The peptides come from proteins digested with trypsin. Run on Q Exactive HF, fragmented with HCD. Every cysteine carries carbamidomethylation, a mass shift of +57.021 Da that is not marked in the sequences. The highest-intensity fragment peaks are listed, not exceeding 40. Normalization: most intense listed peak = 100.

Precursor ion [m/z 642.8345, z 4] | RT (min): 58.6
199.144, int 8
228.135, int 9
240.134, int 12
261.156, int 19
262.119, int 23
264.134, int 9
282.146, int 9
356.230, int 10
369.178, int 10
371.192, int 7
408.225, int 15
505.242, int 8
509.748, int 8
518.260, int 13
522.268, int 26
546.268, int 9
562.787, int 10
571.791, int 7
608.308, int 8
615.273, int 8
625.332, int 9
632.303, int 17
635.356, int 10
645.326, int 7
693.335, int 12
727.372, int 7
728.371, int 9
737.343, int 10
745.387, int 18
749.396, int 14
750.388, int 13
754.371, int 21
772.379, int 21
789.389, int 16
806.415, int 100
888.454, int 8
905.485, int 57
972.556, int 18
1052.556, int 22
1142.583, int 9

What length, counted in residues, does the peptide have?
The peptide has 23 residues.

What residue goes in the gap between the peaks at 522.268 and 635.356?
The spacing comes out at 113.088. That corresponds to leucine or isoleucine (L/I), residue mass 113.084.

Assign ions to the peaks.
int NL 228.135 | b2-NH3 240.134 | y2 261.156 | int FN 262.119 | b3 356.230 | int PTTA 371.192 | y3 408.225 | y4-NH3 505.242 | int PTTAF 518.260 | y4 522.268 | b11-H2O++ 562.787 | b11++ 571.791 | b6-H2O 625.332 | int PTTAFN 632.303 | y5 635.356 | b12++ 645.326 | b13-H2O++ 693.335 | y6 749.396 | b7-H2O 754.371 | b7 772.379 | y7-NH3 789.389 | y7 806.415 | y8-NH3 888.454 | y8 905.485 | y9 1052.556 | b11 1142.583

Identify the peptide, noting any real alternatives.
QKVEGTEPTTAFNLFVGNLNFNK
Reliability: very high

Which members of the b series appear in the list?
b3, b7, b11 and b12.